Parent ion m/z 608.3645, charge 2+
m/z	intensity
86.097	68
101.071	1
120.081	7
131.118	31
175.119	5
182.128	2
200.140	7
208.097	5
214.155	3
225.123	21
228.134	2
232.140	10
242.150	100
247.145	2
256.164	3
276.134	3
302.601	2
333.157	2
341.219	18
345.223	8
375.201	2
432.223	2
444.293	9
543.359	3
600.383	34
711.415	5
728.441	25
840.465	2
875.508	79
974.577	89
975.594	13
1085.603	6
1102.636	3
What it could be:
1) IQVFQGVVIGR, 0.99
Precursor error: +0.7 ppm
Explained intensity: 90%
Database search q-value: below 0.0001
Order not shown by the fragments: none
Identified fragments: 242.150 b2, 974.577 y9, 875.508 y8, 86.097 L/I immonium, 600.383 y6, 728.441 y7, 225.123 b2-NH3, 341.219 b3, 232.140 y2, 444.293 y4, 345.223 y3, 200.140 internal QV-CO, 120.081 F immonium, 1085.603 y10-NH3, 711.415 y7-NH3, 175.119 y1, 214.155 a2, 276.134 internal FQ, 543.359 y5, 256.164 internal GVV, 1102.636 y10, 375.201 internal QVF, 432.223 internal VFQG, 247.145 internal VF, 228.134 internal QV, 333.157 internal FQG, 101.071 Q immonium

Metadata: The sample under study is from Microbacterium sp. Experimental condition: strain: Viu2A. Cleaved with trypsin. Instrument for these spectra: Q Exactive HF.